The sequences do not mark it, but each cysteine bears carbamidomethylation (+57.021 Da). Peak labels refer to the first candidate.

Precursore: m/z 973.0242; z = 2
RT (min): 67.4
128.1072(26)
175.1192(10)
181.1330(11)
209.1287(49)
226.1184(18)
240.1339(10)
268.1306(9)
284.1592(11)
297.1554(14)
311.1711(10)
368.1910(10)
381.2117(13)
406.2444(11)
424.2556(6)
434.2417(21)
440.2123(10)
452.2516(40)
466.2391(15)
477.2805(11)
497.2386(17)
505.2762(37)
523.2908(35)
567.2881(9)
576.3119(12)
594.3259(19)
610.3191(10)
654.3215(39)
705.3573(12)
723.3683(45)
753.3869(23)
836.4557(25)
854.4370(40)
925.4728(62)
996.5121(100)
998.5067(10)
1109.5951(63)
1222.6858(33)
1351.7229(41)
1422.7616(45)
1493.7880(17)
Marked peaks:
  175.1192 y(1)
  466.2391 y(4)
  567.2881 y(5)
  654.3215 y(6)
  753.3869 y(7)
  854.4370 y(8)
  925.4728 y(9)
  996.5121 y(10)
  1109.5951 y(11)
  1222.6858 y(12)
  1351.7229 y(13)
  1422.7616 y(14)
  1493.7880 y(15)
  284.1592 b(3)
  381.2117 b(4)
  452.2516 b(5)
  523.2908 b(6)
  594.3259 b(7)
  723.3683 b(8)
  836.4557 b(9)
  209.1287 b(2)-H2O
  434.2417 b(5)-H2O
  505.2762 b(6)-H2O
  576.3119 b(7)-H2O
  705.3573 b(8)-H2O
  128.1072 a(1)
  424.2556 a(5)
  226.1184 internal-AGP
  240.1339 internal-PAA
  297.1554 internal-AGPA
  311.1711 internal-PAAA
  440.2123 internal-PAAAE
First choice: [Acetyl]-LAGPAAAELLAATVSTGFSR
Match probability: 99%
Alternatives: none
PTMs: acetylation on the N-terminus | Chemical formula: C86H141N23O28 | Share of listed intensity explained: 91% | Backbone bonds with an ion: 15 of 19 | From protein: Protein MENT (MENT, Q9BUN1) | Stretches of unproven order: L1-G3, G17-S19

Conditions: Organism(s): Homo sapiens. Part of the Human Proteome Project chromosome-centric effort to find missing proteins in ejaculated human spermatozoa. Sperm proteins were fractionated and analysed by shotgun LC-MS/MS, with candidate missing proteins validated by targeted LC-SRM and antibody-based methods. Sample details: material: ejaculated spermatozoa. The proteins were cleaved with trypsin. MS2 fragmentation method: HCD.